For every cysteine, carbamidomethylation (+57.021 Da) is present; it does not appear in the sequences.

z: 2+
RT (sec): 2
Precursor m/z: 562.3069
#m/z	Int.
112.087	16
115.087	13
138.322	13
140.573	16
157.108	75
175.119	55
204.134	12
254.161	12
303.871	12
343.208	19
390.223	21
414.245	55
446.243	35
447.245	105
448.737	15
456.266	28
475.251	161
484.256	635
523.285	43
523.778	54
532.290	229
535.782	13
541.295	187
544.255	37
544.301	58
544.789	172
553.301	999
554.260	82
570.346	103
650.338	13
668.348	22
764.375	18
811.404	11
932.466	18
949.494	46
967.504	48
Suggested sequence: RPQGDRAPAR (99%)
Molecular formula: C45H78N20O14; Cleavages seen: 6 of 9; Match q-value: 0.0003; Source protein: Dystroglycan 1 (DAG1, Q14118); Protein's organism: Homo sapiens; Measured neutral mass: 1122.599 Da; Residues whose order the peaks leave open: Q3-D5, P8-A9
Peak identities: 112.09 = R-NH3 immonium | 157.11 = y1-H2O | 175.12 = y1 | 254.16 = b2 | 343.21 = y3 | 414.25 = y4 | 475.25 = b9^2 | 484.26 = y9^2 | 553.30 = prec-H2O^2 | 570.35 = y5 | 668.35 = y6-NH3 | 764.38 = b7-NH3 | 932.47 = b9-NH3 | 949.49 = b9 | 967.50 = y9

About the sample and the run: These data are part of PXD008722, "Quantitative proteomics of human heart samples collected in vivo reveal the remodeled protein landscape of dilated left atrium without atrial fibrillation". Organism: Homo sapiens. The sample: material: right atrium biopsy; clinical group: mitral valve regurgitation; fraction: 3. Digestion enzyme: trypsin. The instrument was Q Exactive, and the fragmentation method was HCD.